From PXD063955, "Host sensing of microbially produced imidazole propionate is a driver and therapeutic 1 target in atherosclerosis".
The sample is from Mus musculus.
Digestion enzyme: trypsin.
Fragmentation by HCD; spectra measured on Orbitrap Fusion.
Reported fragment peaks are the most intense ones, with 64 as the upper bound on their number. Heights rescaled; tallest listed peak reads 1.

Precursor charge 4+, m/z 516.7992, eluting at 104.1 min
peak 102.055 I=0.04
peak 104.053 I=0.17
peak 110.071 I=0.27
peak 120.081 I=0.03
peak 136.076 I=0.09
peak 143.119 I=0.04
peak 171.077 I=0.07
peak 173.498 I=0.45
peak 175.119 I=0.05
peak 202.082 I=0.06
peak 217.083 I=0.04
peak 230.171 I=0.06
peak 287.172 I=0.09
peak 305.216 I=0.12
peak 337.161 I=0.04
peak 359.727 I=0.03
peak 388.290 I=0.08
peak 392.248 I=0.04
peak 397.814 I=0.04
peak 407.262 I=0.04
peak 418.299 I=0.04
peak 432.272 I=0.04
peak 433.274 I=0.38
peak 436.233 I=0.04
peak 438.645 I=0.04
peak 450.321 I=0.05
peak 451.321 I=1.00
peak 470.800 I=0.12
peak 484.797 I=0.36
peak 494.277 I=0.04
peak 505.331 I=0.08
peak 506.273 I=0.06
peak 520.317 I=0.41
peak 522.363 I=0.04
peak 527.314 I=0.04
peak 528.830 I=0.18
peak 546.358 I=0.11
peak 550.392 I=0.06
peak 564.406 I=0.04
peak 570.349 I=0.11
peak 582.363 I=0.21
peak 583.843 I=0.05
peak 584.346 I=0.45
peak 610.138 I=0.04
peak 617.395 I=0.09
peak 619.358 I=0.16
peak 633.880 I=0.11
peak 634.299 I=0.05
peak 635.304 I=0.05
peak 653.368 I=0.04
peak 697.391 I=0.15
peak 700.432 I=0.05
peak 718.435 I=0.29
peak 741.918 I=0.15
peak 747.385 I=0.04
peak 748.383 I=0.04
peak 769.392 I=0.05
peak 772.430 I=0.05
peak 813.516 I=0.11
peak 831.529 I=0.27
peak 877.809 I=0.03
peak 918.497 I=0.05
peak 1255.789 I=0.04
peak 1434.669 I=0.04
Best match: [TMTpro]-QIATLHAQVTDMK[TMTpro] [firm]
PTMs: a TMTpro tag on the N-terminus and a TMTpro tag on K13
Molecular formula: C78[13C]14H156N20[15N]4O26S
Theoretical neutral mass: 2063.1694 Da
Precursor mass error: -0.8 ppm
Share of listed intensity explained: 59%
Bonds covered: 11 of 12
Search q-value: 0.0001
Source protein: Myosin-9 (Myh9, Q8VDD5)
Organism: Mus musculus
Order taken from the database: T4-L5
Assigned peaks:
peak 102.055 I=0.04 "n/a"
peak 104.053 I=0.17 "immonium M"
peak 110.071 I=0.27 "immonium H"
peak 120.081 I=0.03 "n/a"
peak 136.076 I=0.09 "n/a"
peak 143.119 I=0.04 "n/a"
peak 171.077 I=0.07 "n/a"
peak 173.498 I=0.45 "n/a"
peak 175.119 I=0.05 "n/a"
peak 202.082 I=0.06 "n/a"
peak 217.083 I=0.04 "int TD"
peak 230.171 I=0.06 "n/a"
peak 287.172 I=0.09 "n/a"
peak 305.216 I=0.12 "whole tag"
peak 337.161 I=0.04 "int HAQ"
peak 359.727 I=0.03 "n/a"
peak 388.290 I=0.08 "n/a"
peak 392.248 I=0.04 "n/a"
peak 397.814 I=0.04 "n/a"
peak 407.262 I=0.04 "n/a"
peak 418.299 I=0.04 "n/a"
peak 432.272 I=0.04 "n/a"
peak 433.274 I=0.38 "b1"
peak 436.233 I=0.04 "int HAQV"
peak 438.645 I=0.04 "n/a"
peak 450.321 I=0.05 "n/a"
peak 451.321 I=1.00 "y1"
peak 470.800 I=0.12 "n/a"
peak 484.797 I=0.36 "b6++"
peak 494.277 I=0.04 "n/a"
peak 505.331 I=0.08 "n/a"
peak 506.273 I=0.06 "n/a"
peak 520.317 I=0.41 "b7++"
peak 522.363 I=0.04 "n/a"
peak 527.314 I=0.04 "n/a"
peak 528.830 I=0.18 "n/a"
peak 546.358 I=0.11 "b2"
peak 550.392 I=0.06 "n/a"
peak 564.406 I=0.04 "n/a"
peak 570.349 I=0.11 "n/a"
peak 582.363 I=0.21 "y2"
peak 583.843 I=0.05 "n/a"
peak 584.346 I=0.45 "b8++"
peak 610.138 I=0.04 "n/a"
peak 617.395 I=0.09 "b3"
peak 619.358 I=0.16 "n/a"
peak 633.880 I=0.11 "b9++"
peak 634.299 I=0.05 "n/a"
peak 635.304 I=0.05 "n/a"
peak 653.368 I=0.04 "n/a"
peak 697.391 I=0.15 "y3"
peak 700.432 I=0.05 "b4-H2O"
peak 718.435 I=0.29 "n/a"
peak 741.918 I=0.15 "b11++"
peak 747.385 I=0.04 "n/a"
peak 748.383 I=0.04 "n/a"
peak 769.392 I=0.05 "n/a"
peak 772.430 I=0.05 "n/a"
peak 813.516 I=0.11 "b5-H2O"
peak 831.529 I=0.27 "b5"
peak 877.809 I=0.03 "n/a"
peak 918.497 I=0.05 "n/a"
peak 1255.789 I=0.04 "n/a"
peak 1434.669 I=0.04 "n/a"